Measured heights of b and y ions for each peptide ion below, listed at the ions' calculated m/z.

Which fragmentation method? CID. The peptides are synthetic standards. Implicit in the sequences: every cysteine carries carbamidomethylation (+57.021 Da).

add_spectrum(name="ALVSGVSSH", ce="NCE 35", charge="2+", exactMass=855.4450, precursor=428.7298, ms2=[(156.077,3.0,"y1"),(185.128,40.6,"b2"),(215.108,0.5,"y4++"),(243.109,4.3,"y2"),(284.197,28.3,"b3"),(287.135,0.2,"y6++"),(330.141,11.4,"y3"),(336.669,32.1,"y7++"),(371.229,17.4,"b4"),(393.211,5.0,"y8++"),(486.231,32.8,"y5"),(527.319,9.1,"b6"),(573.263,83.3,"y6"),(614.351,1.9,"b7"),(672.331,100.0,"y7"),(701.383,1.2,"b8"),(785.415,0.3,"y8")])

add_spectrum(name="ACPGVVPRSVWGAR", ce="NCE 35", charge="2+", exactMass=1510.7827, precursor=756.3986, ms2=[(232.075,3.5,"b2"),(246.156,0.8,"y2"),(303.178,3.0,"y3"),(329.128,0.6,"b3"),(386.149,8.0,"b4"),(416.233,0.5,"y7++"),(419.224,0.2,"b8++"),(464.759,11.1,"y8++"),(485.218,11.4,"b5"),(489.257,6.0,"y4"),(512.274,1.6,"b10++"),(514.293,6.1,"y9++"),(584.286,14.0,"b6"),(588.325,6.3,"y5"),(592.338,2.8,"y11++"),(605.313,1.6,"b11++"),(633.824,3.3,"b12++"),(640.865,100.0,"y12++"),(669.343,3.5,"b13++"),(675.357,22.8,"y6"),(681.339,5.5,"b7"),(720.880,9.4,"y13++"),(831.458,1.0,"y7"),(837.440,7.4,"b8"),(924.472,2.9,"b9"),(928.511,12.6,"y8"),(1023.540,7.1,"b10"),(1027.580,6.2,"y9"),(1126.648,1.8,"y10"),(1183.669,1.6,"y11"),(1209.620,8.1,"b11"),(1266.641,3.7,"b12"),(1280.722,5.8,"y12"),(1337.678,27.3,"b13")])

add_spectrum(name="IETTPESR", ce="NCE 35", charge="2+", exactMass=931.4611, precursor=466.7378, ms2=[(175.119,2.7,"y1"),(243.134,44.0,"b2"),(262.151,4.5,"y2"),(295.151,0.2,"y5++"),(344.182,7.7,"b3"),(345.674,3.1,"y6++"),(391.194,1.2,"y3"),(410.196,2.4,"y7++"),(445.229,12.2,"b4"),(488.246,28.1,"y4"),(542.282,0.4,"b5"),(589.294,15.2,"y5"),(671.325,2.0,"b6"),(690.342,100.0,"y6"),(758.357,1.1,"b7"),(819.384,5.2,"y7")])

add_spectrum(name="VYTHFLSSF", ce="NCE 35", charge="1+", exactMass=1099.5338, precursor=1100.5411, ms2=[(340.150,1.6,"y3"),(453.234,0.5,"y4"),(501.246,13.4,"b4"),(600.303,3.1,"y5"),(648.314,68.8,"b5"),(737.362,21.9,"y6"),(761.398,100.0,"b6"),(838.409,23.6,"y7"),(848.430,47.6,"b7"),(935.462,54.7,"b8"),(1001.473,2.2,"y8")])

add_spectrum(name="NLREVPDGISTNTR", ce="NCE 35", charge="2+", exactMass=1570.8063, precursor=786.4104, ms2=[(228.134,0.4,"b2"),(276.167,0.7,"y2"),(384.235,3.9,"b3"),(390.210,0.8,"y3"),(432.215,0.1,"y8++"),(441.227,4.5,"b8++"),(480.741,0.9,"y9++"),(491.257,1.7,"y4"),(497.769,1.2,"b9++"),(513.278,5.6,"b4"),(530.275,0.2,"y10++"),(541.285,0.3,"b10++"),(578.289,3.7,"y5"),(591.809,0.1,"b11++"),(612.346,9.0,"b5"),(672.847,3.6,"y12++"),(691.373,0.8,"y6"),(699.355,0.6,"b13++"),(709.399,0.8,"b6"),(729.389,2.9,"y13++"),(748.395,100.0,"y7"),(824.426,81.6,"b7"),(863.422,1.6,"y8"),(881.448,2.5,"b8"),(960.474,29.8,"y9"),(994.532,5.9,"b9"),(1059.543,8.4,"y10"),(1081.564,2.0,"b10"),(1182.611,1.8,"b11"),(1188.585,7.3,"y11"),(1296.654,1.9,"b12"),(1344.687,0.1,"y12"),(1397.702,1.8,"b13"),(1457.771,0.1,"y13")])